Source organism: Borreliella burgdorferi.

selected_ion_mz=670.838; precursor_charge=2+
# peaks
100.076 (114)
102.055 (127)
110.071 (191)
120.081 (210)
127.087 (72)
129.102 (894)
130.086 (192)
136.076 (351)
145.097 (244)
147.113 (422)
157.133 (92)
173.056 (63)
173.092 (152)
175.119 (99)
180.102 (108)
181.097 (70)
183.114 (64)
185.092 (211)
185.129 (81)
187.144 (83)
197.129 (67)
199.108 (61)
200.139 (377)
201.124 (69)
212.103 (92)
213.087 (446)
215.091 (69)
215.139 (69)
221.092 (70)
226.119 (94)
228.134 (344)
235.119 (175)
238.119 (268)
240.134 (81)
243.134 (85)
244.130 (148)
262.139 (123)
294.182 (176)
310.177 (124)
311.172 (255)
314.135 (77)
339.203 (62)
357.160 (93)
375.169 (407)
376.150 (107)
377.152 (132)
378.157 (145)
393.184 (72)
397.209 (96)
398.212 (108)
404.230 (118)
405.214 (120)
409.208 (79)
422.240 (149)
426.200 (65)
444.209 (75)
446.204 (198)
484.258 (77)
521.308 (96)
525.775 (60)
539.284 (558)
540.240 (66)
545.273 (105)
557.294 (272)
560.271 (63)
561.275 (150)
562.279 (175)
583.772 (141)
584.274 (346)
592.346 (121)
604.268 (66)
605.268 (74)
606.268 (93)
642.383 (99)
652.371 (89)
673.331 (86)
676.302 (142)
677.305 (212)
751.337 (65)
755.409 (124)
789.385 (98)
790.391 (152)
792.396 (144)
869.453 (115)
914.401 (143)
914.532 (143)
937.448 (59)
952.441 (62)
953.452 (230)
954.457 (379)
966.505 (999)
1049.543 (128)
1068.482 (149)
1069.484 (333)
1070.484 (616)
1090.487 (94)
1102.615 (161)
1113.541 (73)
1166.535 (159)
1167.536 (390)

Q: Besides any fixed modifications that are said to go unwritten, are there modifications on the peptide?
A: Yes, it is modified: oxidation on M3.

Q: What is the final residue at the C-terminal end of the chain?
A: That is lysine (K).

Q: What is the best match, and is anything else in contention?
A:
  NLM[+15.9949]PNYAVQFK 99%

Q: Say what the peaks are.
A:
  966.505 y8
  129.102 y1-18
  147.113 y1
  375.169 b3
  200.139 a2
  136.076 imm(Y)
  228.134 b2
  311.172 b3-64
  120.081 imm(F)
  446.204 internal-PNYA
  130.086 y1-17
  294.182 y2
  422.240 y3
  1049.543 y9-64
  755.409 y6
  592.346 y5
  405.214 y3-17
  404.230 y3-18
  869.453 y7
  545.273 internal-PNYAV
  521.308 y4
  357.160 b3-18
  673.331 internal-PNYAVQ
  1113.541 y9

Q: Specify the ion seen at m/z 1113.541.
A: The signal at m/z 1113.541 is annotated y9: the last 9 residues (MPNYAVQFK), charge 1+.

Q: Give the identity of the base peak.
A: m/z 966.505 is due to y8, that is, the last 8 residues (PNYAVQFK), charge 1+.